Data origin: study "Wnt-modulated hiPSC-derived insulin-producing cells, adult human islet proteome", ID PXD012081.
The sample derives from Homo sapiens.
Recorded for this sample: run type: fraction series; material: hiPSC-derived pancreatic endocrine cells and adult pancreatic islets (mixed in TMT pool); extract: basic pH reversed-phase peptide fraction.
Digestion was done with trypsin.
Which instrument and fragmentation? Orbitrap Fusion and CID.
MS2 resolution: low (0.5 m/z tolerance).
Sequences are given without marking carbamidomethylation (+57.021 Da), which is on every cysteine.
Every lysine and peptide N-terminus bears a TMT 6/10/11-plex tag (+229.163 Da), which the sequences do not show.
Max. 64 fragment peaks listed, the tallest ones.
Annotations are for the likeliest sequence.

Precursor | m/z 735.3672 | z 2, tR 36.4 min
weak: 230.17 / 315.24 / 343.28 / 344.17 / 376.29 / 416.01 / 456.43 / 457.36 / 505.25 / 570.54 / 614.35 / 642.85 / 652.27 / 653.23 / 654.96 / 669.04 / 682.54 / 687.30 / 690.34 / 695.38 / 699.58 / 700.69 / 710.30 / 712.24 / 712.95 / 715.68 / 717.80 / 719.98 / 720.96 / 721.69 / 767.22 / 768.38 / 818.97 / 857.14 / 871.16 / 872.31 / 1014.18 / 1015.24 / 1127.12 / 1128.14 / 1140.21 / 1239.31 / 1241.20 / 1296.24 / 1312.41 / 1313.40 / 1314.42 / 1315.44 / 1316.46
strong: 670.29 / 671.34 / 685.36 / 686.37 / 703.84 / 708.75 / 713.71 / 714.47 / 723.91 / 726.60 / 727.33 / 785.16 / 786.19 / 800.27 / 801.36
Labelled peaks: 670.29 [y5], 785.16 [y6 +N[Deamidated]], 343.28 [b1 +I], 456.43 [b2 +I], 570.54 [b3 +N], 685.36 [b4 +D], 800.27 [b5 +N[Deamidated]], 652.27 [y5-H2O], 767.22 [y6-H2O], 768.38 [y6-NH3], 315.24 [a1], 726.60 [parent-H2O++], 727.33 [parent-NH3++]
Match: IINDN[Deamidated]ATYCR
Confidence: near certain
Alternatives: -
PTMs: deamidation on N5 | Calculated monoisotopic mass: 1468.7183 Da | Precursor mass error: +1.0 ppm | Bond coverage: 5 of 9 | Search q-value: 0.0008 | Protein's organism: Homo sapiens | Order taken from the database: A6-R10